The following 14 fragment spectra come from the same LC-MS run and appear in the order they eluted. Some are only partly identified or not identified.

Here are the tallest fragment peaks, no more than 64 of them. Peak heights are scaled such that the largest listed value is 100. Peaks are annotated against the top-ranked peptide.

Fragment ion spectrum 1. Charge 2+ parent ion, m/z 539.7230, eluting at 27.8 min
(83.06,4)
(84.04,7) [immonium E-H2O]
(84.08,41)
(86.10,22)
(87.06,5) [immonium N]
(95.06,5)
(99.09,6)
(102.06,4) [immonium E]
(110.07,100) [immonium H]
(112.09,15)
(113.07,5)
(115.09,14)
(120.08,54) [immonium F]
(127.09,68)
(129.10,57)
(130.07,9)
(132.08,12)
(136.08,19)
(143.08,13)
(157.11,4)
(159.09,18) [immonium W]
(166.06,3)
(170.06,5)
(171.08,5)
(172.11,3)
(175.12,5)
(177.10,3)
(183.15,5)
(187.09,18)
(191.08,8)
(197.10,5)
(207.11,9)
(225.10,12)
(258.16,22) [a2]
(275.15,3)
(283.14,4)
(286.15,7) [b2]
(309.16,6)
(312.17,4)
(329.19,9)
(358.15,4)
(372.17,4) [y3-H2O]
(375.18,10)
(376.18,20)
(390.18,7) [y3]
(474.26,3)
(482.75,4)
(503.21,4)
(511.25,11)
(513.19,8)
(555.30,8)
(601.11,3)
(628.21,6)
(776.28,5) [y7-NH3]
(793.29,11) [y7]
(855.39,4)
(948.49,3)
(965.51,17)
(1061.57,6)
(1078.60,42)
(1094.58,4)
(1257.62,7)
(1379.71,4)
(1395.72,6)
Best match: VWGECNHSF
Est. probability: 50%
Also possible: another sequence or form (50%)

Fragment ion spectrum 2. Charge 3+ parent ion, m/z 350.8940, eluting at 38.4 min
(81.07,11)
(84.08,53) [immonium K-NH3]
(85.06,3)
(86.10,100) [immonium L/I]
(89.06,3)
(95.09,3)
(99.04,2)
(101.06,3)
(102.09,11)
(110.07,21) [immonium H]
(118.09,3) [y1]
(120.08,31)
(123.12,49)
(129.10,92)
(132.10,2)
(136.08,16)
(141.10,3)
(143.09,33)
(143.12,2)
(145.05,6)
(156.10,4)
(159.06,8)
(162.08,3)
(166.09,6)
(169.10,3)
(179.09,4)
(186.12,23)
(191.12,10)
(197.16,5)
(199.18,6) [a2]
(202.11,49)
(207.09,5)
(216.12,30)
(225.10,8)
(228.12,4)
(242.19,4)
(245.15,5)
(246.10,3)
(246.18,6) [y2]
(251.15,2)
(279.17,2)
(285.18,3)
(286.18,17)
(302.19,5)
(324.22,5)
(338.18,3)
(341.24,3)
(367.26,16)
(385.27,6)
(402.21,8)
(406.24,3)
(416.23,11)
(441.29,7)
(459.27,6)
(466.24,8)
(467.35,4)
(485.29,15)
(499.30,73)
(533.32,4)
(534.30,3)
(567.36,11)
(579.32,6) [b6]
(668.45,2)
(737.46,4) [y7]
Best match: LLSHAGILKV
Est. probability: 90%

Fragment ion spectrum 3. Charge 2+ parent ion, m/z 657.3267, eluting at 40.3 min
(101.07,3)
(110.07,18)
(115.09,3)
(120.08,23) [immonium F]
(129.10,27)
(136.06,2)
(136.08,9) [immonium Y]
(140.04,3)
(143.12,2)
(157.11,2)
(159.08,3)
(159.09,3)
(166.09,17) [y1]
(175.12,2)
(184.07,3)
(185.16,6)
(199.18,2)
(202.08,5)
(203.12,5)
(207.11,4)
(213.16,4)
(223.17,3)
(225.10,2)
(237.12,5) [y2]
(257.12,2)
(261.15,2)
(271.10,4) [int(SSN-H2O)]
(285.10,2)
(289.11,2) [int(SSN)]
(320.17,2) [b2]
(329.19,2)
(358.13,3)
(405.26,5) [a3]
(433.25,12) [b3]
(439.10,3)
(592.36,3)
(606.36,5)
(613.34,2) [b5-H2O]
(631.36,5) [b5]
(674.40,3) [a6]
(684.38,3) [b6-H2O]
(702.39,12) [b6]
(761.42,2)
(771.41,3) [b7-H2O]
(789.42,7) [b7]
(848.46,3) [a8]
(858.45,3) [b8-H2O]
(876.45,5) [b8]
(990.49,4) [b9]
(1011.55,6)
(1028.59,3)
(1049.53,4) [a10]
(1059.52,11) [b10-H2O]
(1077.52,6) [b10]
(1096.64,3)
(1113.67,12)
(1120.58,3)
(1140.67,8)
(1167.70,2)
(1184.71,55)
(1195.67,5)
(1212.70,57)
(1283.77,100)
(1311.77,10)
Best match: RYLPTASSNSAF
Est. probability: 99%

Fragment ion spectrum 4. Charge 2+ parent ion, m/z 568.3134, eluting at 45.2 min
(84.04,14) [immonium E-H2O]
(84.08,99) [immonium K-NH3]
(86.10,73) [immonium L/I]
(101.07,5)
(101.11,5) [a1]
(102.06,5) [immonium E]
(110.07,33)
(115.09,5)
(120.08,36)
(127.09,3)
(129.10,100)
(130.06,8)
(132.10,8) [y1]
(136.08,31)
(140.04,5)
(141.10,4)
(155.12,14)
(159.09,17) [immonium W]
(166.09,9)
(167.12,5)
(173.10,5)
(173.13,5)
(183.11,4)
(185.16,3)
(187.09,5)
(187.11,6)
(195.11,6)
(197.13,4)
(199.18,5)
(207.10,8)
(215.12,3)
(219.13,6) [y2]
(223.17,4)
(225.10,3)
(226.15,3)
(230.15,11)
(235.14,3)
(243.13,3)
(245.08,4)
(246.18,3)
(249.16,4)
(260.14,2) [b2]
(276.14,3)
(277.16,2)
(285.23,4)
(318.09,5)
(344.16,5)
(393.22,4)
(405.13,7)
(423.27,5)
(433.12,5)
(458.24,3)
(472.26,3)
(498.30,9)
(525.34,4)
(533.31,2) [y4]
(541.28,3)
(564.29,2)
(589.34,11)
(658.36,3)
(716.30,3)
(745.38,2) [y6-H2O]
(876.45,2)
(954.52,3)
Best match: KMLETKWSL
Est. probability: 95%

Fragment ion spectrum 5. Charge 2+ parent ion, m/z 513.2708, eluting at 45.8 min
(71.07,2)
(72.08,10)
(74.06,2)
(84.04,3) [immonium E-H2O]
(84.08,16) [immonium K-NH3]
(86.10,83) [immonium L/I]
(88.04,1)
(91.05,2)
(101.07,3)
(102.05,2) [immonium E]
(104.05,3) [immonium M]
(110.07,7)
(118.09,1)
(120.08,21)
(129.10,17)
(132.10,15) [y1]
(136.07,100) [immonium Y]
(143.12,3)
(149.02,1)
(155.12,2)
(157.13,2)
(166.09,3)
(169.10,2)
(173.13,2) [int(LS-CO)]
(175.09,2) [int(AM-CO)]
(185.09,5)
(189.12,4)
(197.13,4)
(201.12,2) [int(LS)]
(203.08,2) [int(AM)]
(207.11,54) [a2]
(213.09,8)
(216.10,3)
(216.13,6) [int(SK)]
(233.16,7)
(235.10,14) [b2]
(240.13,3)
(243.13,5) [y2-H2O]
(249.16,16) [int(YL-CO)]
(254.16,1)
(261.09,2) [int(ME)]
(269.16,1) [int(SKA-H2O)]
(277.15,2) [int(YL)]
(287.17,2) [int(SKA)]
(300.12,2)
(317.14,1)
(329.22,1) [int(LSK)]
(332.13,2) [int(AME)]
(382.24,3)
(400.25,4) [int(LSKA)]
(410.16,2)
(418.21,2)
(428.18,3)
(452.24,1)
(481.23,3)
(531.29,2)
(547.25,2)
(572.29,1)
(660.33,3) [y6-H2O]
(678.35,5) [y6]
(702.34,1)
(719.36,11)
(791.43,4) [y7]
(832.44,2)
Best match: AYLSKAMEI
Est. probability: 90%

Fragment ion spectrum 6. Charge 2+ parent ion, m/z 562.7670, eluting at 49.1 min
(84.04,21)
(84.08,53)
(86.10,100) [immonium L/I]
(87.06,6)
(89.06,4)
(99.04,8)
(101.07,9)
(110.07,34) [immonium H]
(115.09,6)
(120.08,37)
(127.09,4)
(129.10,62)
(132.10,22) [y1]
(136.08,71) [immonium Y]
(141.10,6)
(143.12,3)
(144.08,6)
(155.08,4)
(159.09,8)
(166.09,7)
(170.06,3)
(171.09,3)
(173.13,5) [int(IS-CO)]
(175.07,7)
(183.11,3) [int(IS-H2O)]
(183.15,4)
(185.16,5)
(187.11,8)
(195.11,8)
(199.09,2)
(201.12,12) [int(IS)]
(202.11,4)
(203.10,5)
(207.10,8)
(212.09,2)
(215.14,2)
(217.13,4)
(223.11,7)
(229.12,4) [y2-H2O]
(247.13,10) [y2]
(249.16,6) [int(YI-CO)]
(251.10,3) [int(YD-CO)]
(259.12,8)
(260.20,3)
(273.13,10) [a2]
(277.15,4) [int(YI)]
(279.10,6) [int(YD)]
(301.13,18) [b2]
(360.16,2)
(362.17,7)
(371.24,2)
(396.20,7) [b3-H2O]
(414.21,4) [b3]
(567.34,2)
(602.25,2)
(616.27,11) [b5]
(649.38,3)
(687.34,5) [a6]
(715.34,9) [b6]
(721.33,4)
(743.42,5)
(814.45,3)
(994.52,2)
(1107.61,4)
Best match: HYISDVYDI
Est. probability: 99%

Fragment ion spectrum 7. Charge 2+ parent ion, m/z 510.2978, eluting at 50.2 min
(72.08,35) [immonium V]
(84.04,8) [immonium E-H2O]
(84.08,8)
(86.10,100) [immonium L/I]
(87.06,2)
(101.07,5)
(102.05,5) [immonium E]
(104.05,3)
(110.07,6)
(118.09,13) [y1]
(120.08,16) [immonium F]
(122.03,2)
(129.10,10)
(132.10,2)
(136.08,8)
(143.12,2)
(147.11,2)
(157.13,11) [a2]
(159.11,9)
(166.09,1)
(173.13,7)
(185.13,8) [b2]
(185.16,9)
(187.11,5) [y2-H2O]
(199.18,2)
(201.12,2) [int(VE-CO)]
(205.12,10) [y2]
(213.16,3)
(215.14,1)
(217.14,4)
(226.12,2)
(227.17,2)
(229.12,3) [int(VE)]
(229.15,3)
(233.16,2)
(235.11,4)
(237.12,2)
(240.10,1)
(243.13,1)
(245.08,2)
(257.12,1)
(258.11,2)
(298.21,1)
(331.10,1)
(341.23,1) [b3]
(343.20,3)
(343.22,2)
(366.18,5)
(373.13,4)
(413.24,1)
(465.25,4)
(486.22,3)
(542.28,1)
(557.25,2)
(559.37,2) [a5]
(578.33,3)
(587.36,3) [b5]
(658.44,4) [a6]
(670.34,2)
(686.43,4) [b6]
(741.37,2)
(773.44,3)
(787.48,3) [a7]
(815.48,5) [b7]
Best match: ALRVFVESV
Est. probability: 99%

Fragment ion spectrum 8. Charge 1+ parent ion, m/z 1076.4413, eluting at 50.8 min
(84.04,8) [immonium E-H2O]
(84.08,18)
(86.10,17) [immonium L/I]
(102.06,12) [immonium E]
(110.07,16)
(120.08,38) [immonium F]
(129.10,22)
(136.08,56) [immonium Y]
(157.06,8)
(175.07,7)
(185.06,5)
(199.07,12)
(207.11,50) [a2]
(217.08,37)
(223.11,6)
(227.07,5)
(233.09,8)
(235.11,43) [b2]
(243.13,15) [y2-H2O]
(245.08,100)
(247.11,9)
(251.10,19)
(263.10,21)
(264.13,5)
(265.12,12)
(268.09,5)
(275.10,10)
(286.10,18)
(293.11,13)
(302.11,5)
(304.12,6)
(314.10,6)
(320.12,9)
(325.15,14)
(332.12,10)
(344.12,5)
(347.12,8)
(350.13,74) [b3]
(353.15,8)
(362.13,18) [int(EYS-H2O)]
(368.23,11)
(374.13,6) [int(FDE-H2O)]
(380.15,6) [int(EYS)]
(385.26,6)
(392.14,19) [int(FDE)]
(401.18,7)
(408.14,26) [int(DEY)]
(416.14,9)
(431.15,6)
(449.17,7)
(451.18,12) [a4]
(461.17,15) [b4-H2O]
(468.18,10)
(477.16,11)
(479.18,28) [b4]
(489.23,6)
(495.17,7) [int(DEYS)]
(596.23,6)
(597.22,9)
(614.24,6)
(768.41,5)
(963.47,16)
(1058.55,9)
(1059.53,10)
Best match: SFDEYSSEL
Est. probability: 90%

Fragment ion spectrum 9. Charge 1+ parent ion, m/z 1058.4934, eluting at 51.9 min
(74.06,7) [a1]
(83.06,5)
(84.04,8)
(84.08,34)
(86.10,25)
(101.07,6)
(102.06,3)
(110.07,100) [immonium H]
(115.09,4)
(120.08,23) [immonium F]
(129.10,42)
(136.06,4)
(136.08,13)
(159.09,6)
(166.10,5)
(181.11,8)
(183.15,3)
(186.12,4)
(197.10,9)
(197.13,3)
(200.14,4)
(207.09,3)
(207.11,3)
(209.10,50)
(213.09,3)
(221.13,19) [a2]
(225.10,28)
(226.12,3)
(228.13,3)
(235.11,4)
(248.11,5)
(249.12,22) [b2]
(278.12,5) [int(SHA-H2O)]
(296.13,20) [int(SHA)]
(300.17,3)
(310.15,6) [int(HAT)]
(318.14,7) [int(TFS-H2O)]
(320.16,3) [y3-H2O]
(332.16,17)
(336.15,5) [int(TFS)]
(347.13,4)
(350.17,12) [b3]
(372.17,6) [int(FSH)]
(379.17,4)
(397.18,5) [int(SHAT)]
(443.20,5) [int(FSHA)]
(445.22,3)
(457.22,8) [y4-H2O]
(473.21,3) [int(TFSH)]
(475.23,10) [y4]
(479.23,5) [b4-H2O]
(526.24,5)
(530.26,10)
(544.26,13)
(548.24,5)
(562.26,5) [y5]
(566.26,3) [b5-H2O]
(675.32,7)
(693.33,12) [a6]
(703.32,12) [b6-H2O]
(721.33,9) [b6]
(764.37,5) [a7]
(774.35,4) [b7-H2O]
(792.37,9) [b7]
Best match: TFTFSHATF
Est. probability: 99%

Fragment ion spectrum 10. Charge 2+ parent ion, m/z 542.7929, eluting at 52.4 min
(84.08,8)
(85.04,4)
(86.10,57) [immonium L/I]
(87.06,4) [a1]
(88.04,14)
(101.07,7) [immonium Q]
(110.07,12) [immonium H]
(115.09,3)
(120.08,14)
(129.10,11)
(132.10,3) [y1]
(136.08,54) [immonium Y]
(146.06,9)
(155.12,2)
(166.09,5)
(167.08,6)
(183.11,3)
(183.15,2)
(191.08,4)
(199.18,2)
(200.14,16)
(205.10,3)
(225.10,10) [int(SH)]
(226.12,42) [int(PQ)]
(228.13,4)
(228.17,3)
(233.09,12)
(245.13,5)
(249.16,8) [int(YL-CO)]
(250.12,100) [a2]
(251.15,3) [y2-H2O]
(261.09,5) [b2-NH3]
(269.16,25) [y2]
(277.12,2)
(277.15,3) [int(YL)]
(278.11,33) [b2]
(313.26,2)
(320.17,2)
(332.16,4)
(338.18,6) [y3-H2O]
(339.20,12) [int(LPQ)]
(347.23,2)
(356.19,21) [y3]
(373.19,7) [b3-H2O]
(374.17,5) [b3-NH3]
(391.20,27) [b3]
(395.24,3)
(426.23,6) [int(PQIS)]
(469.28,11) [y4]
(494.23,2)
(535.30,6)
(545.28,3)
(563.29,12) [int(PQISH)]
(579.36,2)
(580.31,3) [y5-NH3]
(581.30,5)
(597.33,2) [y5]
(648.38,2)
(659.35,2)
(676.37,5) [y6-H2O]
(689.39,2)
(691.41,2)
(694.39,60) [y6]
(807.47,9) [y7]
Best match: NYLPQISHL
Est. probability: 99%

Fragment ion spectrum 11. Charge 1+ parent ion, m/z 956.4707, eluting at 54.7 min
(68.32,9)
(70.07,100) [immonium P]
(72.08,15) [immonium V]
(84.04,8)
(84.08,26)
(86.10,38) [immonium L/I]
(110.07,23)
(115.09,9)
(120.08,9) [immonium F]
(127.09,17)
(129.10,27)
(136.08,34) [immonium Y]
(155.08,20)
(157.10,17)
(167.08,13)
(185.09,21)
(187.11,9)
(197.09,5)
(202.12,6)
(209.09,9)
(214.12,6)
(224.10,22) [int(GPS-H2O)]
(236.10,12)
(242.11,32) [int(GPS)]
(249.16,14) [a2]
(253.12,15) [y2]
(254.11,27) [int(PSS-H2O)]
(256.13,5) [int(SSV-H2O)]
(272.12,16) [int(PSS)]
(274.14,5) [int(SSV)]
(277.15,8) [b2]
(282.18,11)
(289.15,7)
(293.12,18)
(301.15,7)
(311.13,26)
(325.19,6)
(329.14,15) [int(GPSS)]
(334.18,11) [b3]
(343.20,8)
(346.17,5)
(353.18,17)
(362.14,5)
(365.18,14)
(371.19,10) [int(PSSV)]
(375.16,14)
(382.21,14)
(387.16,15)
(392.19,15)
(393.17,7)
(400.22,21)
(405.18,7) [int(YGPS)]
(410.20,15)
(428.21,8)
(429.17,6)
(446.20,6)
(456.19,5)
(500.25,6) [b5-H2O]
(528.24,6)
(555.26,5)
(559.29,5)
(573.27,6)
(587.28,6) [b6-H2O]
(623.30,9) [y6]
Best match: LYGPSSVSF
Est. probability: 90%

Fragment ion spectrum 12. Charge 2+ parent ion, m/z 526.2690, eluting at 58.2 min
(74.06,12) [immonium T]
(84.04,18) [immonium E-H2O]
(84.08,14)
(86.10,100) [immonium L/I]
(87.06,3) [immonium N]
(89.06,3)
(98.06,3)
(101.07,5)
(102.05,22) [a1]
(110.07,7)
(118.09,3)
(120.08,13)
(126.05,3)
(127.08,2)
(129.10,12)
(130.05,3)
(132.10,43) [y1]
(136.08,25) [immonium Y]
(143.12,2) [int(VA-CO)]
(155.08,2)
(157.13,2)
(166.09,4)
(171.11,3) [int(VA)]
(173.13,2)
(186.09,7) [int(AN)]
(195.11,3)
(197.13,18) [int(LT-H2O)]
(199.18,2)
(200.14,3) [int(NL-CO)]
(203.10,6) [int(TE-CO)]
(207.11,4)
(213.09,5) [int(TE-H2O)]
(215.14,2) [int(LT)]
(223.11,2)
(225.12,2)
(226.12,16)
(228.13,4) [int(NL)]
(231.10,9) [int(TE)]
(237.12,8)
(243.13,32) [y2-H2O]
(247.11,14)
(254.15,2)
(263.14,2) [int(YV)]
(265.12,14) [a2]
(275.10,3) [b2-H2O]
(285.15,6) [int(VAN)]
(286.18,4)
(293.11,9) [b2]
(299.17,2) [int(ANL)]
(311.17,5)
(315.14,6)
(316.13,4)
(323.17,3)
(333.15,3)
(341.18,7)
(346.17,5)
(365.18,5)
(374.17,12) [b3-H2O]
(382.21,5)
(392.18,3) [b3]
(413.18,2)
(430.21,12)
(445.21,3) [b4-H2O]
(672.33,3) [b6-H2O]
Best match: EYVANLTEL
Est. probability: 90%

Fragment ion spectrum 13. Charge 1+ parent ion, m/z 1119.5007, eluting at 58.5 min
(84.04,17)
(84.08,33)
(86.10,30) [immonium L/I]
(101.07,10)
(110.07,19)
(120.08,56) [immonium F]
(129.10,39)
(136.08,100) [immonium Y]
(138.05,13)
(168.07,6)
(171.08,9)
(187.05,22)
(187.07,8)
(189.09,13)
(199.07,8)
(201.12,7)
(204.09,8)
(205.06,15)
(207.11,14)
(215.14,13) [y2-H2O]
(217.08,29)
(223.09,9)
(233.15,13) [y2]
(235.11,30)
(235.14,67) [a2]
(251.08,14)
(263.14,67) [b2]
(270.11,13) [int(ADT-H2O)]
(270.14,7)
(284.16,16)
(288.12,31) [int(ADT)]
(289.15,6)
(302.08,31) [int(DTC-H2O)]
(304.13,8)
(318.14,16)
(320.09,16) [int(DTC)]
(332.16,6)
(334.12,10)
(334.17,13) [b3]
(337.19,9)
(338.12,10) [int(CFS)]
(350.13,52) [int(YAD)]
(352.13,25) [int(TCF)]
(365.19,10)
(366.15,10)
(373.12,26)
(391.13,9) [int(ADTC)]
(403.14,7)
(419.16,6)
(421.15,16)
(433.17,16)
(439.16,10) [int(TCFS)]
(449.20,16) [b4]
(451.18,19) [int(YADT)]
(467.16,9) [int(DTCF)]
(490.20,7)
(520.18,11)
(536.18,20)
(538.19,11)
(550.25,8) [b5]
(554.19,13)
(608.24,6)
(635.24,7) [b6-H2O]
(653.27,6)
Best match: VYADTCFSTI
Est. probability: 99%

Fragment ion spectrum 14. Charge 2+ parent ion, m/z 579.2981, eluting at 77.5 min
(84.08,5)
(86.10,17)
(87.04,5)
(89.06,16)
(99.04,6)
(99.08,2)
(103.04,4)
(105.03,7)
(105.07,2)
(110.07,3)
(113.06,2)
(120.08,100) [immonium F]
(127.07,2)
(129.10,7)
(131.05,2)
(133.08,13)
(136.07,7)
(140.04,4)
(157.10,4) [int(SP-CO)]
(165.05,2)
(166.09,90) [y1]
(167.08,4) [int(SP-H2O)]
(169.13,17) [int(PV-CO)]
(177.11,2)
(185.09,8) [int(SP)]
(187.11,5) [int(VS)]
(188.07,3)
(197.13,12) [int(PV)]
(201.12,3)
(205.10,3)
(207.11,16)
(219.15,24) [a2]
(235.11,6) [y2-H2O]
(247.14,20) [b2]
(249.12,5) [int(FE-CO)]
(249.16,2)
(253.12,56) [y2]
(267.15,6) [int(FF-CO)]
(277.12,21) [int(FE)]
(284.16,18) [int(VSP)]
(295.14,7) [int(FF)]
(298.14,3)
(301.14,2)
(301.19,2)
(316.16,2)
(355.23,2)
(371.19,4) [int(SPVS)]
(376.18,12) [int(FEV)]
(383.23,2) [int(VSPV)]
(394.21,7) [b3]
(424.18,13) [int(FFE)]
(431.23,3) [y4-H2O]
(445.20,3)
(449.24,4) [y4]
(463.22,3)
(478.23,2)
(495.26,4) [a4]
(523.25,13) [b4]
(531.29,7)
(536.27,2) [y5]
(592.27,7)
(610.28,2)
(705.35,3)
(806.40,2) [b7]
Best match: VFFEVSPVSF
Est. probability: 99%

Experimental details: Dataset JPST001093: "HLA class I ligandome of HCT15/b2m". The material is from Homo sapiens. Immunopeptidomics study profiling the HLA class I ligandome (peptides presented by HLA class I) of the colorectal cancer cell line HCT15 carrying beta-2-microglobulin (HCT15/b2m). HLA class I complexes were immunoprecipitated with the W6/32 antibody and the eluted peptides analysed by LC-MS/MS; a single run is deposited. HLA class I complexes immunoprecipitated from cells with W6/32 antibody; bound peptides eluted and analysed by LC-MS/MS on a Q Exactive. These are peptides measured without any protease digest. MS used: Q Exactive.